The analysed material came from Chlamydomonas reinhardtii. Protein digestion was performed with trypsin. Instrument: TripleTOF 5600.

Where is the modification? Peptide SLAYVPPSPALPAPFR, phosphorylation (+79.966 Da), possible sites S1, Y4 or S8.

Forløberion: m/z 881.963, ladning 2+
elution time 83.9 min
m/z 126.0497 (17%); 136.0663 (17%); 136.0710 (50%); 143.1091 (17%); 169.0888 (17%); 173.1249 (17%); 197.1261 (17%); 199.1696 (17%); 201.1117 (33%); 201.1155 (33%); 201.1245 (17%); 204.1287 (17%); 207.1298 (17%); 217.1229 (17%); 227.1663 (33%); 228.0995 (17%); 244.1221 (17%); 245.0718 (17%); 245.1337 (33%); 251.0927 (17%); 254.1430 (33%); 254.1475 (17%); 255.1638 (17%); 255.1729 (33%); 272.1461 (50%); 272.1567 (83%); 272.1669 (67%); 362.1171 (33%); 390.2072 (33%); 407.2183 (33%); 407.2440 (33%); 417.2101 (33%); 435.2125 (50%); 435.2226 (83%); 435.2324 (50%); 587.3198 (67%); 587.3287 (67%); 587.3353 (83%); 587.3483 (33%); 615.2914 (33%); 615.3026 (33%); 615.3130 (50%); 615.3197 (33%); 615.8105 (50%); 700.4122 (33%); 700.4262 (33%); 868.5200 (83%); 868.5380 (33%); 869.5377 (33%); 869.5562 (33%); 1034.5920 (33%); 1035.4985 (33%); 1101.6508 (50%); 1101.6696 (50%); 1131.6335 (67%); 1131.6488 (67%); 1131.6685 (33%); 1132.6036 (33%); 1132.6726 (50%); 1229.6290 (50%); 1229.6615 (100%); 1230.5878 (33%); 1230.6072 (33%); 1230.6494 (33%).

So it is S8: SLAYVPPS[Phospho]PALPAPFR. The fragment evidence, b4 at 435.2226, y11(2+) at 615.3026 and y11 at 1229.6290, agrees with S8 but not with Y4. Evidence: b3 at 272.1567, b4 at 435.2226 and y11 at 1229.6290. Fits S8. Does not fit S1.

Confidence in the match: firm, 99%
Identified fragments: b3 at 272.16, b4 at 435.22, y8 at 868.52, y5 at 587.33, y11-H3PO4 at 1131.63, y11 at 1229.63, b4-H2O at 417.21, y11(2+) at 615.30, y6 at 700.41, y10-H3PO4 at 1034.59, y9 at 1035.50, b2 at 201.12, b3-H2O at 254.15